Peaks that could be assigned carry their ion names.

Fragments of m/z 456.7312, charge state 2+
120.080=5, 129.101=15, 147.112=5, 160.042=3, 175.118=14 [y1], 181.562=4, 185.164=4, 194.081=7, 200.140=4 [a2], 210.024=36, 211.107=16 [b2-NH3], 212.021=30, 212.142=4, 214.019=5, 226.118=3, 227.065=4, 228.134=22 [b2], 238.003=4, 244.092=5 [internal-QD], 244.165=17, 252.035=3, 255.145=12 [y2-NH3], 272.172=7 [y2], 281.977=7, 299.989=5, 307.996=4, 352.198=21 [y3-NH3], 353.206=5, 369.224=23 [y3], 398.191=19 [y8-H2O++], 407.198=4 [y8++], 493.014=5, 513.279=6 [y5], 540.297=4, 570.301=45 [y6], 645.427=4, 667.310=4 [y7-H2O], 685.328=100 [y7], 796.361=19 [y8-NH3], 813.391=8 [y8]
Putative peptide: VQDGGSPPR [0.99]
PTMs: none
Mass error: +1.9 ppm
Bond coverage: 7 of 8
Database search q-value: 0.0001
Neutral mass: 911.448 Da

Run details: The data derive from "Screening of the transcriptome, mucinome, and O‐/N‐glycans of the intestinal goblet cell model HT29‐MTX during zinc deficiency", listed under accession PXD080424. The biological material was derived from Homo sapiens. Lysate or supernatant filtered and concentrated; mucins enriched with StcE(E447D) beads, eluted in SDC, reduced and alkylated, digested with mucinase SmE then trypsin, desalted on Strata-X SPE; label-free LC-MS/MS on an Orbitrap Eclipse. The proteins were cleaved with trypsin. Mass spectrometer Orbitrap Eclipse, fragmentation HCD.